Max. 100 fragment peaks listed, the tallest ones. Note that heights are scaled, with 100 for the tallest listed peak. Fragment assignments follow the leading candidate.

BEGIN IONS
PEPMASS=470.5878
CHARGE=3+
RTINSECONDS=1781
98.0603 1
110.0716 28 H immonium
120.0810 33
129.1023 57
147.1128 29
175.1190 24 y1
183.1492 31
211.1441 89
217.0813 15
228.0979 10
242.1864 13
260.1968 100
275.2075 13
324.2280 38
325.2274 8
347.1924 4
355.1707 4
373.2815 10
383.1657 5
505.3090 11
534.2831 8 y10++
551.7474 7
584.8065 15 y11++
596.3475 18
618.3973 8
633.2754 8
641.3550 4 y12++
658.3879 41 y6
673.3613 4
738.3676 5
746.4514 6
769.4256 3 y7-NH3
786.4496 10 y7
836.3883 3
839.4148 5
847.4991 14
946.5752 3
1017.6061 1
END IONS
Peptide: GALTSGHQPSSVLR
Posterior probability: 0.90
Other candidates: n/a
Elemental formula: C59H100N20O20; Monoisotopic mass: 1408.7423 Da; Backbone bonds with an ion: 6 of 13; Protein: E3 SUMO-protein ligase PIAS3 (Pias3, O54714); Position in protein: 483-496; Order taken from the database: G1-A2, S5-H7, P9-L13

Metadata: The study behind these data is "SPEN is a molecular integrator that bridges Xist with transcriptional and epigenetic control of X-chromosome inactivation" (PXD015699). Organism: Mus musculus. Sample conditions: material: nuclear extract; extract: GFP-trap immunoprecipitate. Digestion: trypsin. The instrument was Q Exactive HF-X, and the fragmentation method was HCD.